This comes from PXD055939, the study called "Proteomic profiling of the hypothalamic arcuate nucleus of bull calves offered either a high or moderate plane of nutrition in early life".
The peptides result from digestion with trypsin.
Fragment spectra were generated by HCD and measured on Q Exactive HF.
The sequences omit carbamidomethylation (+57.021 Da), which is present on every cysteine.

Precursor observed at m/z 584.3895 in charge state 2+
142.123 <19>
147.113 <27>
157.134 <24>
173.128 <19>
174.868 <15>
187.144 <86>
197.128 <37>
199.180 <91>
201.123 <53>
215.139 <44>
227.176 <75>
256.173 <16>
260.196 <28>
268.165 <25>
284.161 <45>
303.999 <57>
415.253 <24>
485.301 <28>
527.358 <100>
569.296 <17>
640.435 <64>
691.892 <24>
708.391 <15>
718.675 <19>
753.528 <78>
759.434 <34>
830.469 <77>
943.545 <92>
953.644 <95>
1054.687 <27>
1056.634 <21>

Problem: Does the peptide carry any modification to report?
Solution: The answer is no.

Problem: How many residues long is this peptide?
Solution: Its length is 11 residues.

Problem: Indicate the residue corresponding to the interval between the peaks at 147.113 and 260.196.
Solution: A gap of 113.083 fits leucine or isoleucine (L/I), residue mass 113.084.

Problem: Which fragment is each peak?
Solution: y1 +K at 147.113 | y2 +I at 260.196 | y5 +PGI at 527.358 | y6 +L at 640.435 | y7 +I at 753.528 | y9 +SL at 953.644 | y10 +T at 1054.687 | b2 +IT at 215.139 | b4 +SL at 415.253 | b2-H2O at 197.128 | b3-H2O at 284.161 | a2 at 187.144 | SL-CO internal at 173.128 | LI-CO internal at 199.180 | SL internal at 201.123 | LI internal at 227.176 | LPG internal at 268.165

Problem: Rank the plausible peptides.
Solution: ITSLILPGIIK (0.99)

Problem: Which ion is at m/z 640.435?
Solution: That's y6 at m/z 640.435, in other words the last 6 residues (LPGIIK), charge 1+.